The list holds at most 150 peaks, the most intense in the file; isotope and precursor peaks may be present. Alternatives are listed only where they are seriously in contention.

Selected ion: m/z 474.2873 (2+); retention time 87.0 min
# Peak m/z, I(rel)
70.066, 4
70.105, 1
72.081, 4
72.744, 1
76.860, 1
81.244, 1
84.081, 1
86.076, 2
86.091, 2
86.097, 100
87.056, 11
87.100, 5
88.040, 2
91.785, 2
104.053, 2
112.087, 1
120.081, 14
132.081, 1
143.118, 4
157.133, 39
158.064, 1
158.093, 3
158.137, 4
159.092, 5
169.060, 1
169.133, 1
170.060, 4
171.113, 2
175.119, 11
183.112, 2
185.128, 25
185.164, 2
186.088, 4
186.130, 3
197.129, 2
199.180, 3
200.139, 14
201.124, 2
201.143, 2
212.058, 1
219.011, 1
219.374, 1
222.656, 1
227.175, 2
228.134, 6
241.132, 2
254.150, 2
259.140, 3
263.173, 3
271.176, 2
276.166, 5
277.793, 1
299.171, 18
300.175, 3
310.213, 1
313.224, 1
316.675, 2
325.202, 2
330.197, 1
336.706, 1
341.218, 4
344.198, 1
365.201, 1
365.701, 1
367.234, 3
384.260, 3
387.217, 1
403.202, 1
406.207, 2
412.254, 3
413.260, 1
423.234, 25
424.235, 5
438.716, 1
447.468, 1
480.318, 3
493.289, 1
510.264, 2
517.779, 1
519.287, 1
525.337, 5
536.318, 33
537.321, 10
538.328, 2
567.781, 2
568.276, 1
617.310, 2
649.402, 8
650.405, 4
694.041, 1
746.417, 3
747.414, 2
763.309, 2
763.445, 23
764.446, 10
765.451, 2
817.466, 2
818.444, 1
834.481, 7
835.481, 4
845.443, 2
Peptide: LANLLFTR
Chance of being right: 0.95
Lower-ranked matches: LANILFTR (confidence 0.05)
Calculated monoisotopic mass: 946.5600 Da; Share of listed intensity explained: 81%; Backbone bonds with an ion: 7 of 7
Assigned peaks (top candidate): 86.097 [L/I immonium], 157.133 [a2], 536.318 [y4], 185.128 [b2], 423.234 [y3], 763.445 [y6], 299.171 [b3], 120.081 [F immonium], 200.139 [internal NL-CO], 87.056 [N immonium], 175.119 [y1], 537.321 [y4 iso1], 764.446 [y6 iso1], 649.402 [y5], 834.481 [y7], 228.134 [internal NL], 87.100 [L/I immonium iso1], 424.235 [y3 iso1], 525.337 [b5], 276.166 [y2], 186.088 [internal AN], 341.218 [internal NLL], 158.137 [a2 iso1], 835.481 [y7 iso1], 650.405 [y5 iso1], 384.260 [a4], 412.254 [b4], 158.093 [y1-NH3], 186.130 [b2 iso1], 259.140 [y2-NH3], 746.417 [y6-NH3], 300.175 [b3 iso1], 199.180 [internal LL-CO], 271.176 [a3], 765.451 [y6 iso2], 406.207 [y3-NH3], 227.175 [internal LL], 201.143 [internal NL-CO iso1], 538.328 [y4 iso2], 747.414 [y6-NH3 iso1], 325.202 [y5++], 413.260 [b4 iso1], 519.287 [y4-NH3], 112.087 [R-NH3 immonium]

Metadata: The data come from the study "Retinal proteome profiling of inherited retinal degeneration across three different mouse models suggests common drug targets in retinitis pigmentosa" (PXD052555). The sample under study is from Mus musculus. Retinal proteomes of inherited retinal degeneration mouse models were compared with age- and sex-matched wild-type mice to find shared disease pathways and possible drug targets in retinitis pigmentosa. This set holds the rd10 cohort reared in darkness to postnatal day 28, then moved to cyclic light and sampled at postnatal day 38, with 6 rd10 and 6 wild-type retinas analysed by data-dependent acquisition. Recorded for this sample: material: retina; genotype: wild type; health: healthy; time: postnatal day 38; setting: dark rearing to postnatal day 28, then cyclic light rearing for 9 days; sex: female. Proteolysis was carried out with trypsin. Instrument: Q Exactive, HCD.